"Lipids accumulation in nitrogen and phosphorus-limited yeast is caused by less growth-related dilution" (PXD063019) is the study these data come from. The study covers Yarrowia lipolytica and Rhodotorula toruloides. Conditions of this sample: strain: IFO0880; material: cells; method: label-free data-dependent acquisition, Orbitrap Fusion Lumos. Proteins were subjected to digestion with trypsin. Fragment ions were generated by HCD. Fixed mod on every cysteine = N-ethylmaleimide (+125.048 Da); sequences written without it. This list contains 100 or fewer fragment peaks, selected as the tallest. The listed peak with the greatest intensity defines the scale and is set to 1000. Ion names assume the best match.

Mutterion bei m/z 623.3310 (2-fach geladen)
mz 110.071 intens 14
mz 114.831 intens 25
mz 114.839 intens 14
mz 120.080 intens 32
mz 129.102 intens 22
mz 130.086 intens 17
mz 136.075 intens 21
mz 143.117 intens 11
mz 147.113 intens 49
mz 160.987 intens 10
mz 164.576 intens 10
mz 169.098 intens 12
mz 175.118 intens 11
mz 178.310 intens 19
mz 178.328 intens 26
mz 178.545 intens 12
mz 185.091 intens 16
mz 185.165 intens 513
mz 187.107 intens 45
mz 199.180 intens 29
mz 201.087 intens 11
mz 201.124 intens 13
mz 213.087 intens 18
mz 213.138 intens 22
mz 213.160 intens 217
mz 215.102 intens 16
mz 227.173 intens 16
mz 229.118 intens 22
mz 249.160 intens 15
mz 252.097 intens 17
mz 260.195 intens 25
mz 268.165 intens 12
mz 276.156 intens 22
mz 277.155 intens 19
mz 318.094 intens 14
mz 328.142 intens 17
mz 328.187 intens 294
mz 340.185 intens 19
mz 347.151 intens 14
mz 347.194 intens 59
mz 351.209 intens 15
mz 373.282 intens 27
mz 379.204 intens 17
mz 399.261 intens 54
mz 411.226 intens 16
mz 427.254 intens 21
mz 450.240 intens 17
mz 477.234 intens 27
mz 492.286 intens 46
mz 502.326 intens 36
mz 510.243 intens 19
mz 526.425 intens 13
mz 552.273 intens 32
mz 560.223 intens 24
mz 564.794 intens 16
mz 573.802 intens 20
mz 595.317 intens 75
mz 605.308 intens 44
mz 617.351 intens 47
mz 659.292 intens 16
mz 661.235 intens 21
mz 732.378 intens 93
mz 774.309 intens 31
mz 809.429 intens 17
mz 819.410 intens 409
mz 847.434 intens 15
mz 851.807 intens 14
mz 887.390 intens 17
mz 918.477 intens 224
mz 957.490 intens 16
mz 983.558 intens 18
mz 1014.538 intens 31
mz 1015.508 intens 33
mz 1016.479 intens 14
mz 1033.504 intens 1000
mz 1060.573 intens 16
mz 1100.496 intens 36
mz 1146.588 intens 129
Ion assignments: y1 +K (147.113), y2 +L (260.195), y3 +L (373.282), y4 +E (502.326), y5 +D (617.351), y6 +D (732.378), y7 +S (819.410), y8 +V (918.477), y9 +D (1033.504), y10 +L (1146.588), y10^2+ (573.802), b2 +VL (213.160), b3 +D (328.187), b4 +V (427.254), y1-18 (129.102), y1-17 (130.086), y9-17 (1016.479), y10-18^2+ (564.794), a2 (185.165), a4 (399.261), VS-18 internal (169.098), VS internal (187.107), LL-28 internal (199.180), LD-28 internal (201.124), DV internal (215.102), LL internal (227.173), LD internal (229.118), SDD internal (318.094)
Plausible peptides:
* VLDVSDDELLK [99%]
Mods: none | Formula: C54H92N12O21 | Calculated mass: 1244.6500 Da | Share of listed intensity explained: 76% | Bonds covered: 10 of 10 | Precursor neutral mass: 1244.647 Da